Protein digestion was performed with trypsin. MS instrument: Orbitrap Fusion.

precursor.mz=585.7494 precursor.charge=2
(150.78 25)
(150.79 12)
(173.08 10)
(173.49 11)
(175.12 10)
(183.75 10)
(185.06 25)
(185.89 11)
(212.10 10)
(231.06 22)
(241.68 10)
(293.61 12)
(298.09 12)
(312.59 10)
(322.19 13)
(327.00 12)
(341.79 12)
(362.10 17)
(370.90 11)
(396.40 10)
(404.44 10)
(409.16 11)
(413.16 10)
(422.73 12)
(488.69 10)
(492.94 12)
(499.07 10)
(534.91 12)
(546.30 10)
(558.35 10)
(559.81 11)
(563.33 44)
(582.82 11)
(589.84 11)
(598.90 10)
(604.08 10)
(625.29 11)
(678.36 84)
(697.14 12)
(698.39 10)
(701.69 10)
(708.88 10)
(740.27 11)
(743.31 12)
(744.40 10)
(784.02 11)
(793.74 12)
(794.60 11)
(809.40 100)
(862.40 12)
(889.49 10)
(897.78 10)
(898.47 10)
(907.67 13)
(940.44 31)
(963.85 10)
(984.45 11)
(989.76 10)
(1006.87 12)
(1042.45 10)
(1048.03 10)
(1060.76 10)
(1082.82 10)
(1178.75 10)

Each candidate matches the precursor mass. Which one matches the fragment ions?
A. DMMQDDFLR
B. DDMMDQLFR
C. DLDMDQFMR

B; DDMMDQLFR.

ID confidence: 99%
Matched peaks:
y1: 175.12
b2: 231.06
y2: 322.19
b3: 362.10
y4-NH3: 546.30
y4: 563.33
y5: 678.36
y6: 809.40
y7: 940.44